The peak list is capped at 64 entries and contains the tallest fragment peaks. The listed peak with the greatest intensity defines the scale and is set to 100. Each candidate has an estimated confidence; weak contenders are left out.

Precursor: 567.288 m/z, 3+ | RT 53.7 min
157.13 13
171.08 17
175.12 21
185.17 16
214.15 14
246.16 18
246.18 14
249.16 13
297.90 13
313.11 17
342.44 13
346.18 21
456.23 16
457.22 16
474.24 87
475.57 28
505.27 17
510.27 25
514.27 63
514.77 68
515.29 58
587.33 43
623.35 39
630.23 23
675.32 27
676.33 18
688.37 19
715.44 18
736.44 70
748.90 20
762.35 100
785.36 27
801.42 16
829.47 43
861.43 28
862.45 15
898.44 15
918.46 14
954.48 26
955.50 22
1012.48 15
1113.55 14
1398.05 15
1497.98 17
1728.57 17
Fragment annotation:
m/z 175.12: y1
m/z 249.16: a2
m/z 346.18: y3
m/z 456.23: y4-H2O
m/z 457.22: y4-NH3
m/z 474.24: y4
m/z 587.33: y5
m/z 688.37: y6
m/z 785.36: b7
m/z 898.44: b8
m/z 1012.48: b9
m/z 1113.55: b10
Ranked matches:
* YLAHNGEINTIQGNR (99%)
PTMs: none
Monoisotopic mass: 1698.8438 Da
Matched intensity: 25%
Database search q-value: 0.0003
Protein's organism: Aquifex aeolicus

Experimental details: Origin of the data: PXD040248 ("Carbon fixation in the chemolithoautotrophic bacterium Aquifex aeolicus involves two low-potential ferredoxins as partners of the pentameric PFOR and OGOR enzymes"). Sample: Aquifex aeolicus. Sample conditions: strain: VF5; material: cells; medium: SME mineral medium with H2/CO2 and thiosulfate; time: late exponential phase; extract: soluble fraction. Proteins were cut into peptides with trypsin. The spectra come from Q Exactive, and fragmentation was by HCD.